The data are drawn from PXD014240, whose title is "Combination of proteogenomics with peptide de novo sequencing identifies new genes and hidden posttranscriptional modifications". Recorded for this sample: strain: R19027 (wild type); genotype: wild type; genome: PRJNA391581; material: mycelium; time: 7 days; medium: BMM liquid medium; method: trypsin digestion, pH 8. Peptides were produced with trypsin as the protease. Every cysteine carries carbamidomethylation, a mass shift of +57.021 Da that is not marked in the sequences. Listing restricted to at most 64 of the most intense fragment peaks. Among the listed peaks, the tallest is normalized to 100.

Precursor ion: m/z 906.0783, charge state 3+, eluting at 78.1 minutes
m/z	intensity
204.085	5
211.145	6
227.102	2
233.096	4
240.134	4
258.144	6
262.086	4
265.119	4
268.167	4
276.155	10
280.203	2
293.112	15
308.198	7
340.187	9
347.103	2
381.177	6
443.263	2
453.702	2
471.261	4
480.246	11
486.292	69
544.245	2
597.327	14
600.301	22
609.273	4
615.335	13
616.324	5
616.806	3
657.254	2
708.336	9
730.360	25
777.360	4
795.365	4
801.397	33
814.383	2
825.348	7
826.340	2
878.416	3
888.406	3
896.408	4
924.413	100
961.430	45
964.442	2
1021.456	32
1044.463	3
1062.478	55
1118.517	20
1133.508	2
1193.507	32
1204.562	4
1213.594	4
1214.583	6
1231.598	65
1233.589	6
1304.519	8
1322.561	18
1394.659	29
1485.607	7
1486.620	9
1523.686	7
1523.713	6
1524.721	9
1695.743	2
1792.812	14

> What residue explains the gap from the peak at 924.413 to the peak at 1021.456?
The match is proline (P): gap 97.043, residue mass 97.053.

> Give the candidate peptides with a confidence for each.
{"VPAPDPMSEPPLYEMTCADEPLEK": "98%"}

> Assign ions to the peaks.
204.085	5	n/a
211.145	6	int. PL
227.102	2	int. EP
233.096	4	int. MT
240.134	4	n/a
258.144	6	y2-H2O
262.086	4	int. TC
265.119	4	int. YE-CO
268.167	4	b3
276.155	10	y2
280.203	2	n/a
293.112	15	int. YE
308.198	7	int. PPL
340.187	9	int. EPL
347.103	2	int. CAD
381.177	6	int. PAPD
443.263	2	n/a
453.702	2	n/a
471.261	4	int. PPLY
480.246	11	b5
486.292	69	y4
544.245	2	n/a
597.327	14	y5-H2O
600.301	22	int. PPLYE
609.273	4	int. PAPDPM
615.335	13	y5
616.324	5	n/a
616.806	3	n/a
657.254	2	int. PDPMSE
708.336	9	b7
730.360	25	y6
777.360	4	b8-H2O
795.365	4	b8
801.397	33	y7
814.383	2	n/a
825.348	7	n/a
826.340	2	n/a
878.416	3	n/a
888.406	3	y15-NH3++
896.408	4	n/a
924.413	100	b9
961.430	45	y8
964.442	2	n/a
1021.456	32	b10
1044.463	3	y9-H2O
1062.478	55	y9
1118.517	20	b11
1133.508	2	n/a
1193.507	32	y10
1204.562	4	n/a
1213.594	4	b12-H2O
1214.583	6	n/a
1231.598	65	b12
1233.589	6	n/a
1304.519	8	n/a
1322.561	18	y11
1394.659	29	b13
1485.607	7	y12
1486.620	9	y12 isotope
1523.686	7	n/a
1523.713	6	b14
1524.721	9	b14 isotope
1695.743	2	y14
1792.812	14	y15